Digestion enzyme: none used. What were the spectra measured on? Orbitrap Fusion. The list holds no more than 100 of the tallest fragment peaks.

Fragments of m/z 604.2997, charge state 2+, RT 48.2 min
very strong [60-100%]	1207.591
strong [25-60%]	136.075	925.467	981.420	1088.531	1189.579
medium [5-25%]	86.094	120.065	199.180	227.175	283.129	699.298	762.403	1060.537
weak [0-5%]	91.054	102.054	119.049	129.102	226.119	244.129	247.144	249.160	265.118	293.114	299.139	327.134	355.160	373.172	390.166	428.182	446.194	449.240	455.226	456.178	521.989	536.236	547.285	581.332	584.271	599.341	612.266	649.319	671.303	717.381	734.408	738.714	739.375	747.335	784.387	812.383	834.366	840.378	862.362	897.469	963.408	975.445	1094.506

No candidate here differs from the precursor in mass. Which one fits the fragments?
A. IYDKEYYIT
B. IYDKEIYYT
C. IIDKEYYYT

C, sequence IIDKEYYYT. b and y ions that find a matching peak: 6 for A, 8 for B and 10 for C.

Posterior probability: 99%
Peak identities: 86.09 immonium L/I | 102.05 y1-H2O | 120.07 y1 | 136.08 immonium Y | 199.18 a2 | 227.18 b2 | 244.13 int DK | 265.12 y2-H2O | 283.13 y2 | 293.11 int EY | 299.14 int YY-CO | 327.13 int YY | 355.16 int DKE-H2O | 373.17 int DKE | 428.18 y3-H2O | 446.19 y3 | 456.18 int EYY | 536.24 int DKEY | 581.33 b5-H2O | 584.27 int KEYY | 599.34 b5 | 734.41 a6 | 762.40 b6 | 897.47 a7 | 925.47 b7 | 963.41 y7-H2O | 981.42 y7 | 1060.54 a8 | 1088.53 b8 | 1094.51 y8 | 1207.59 precursor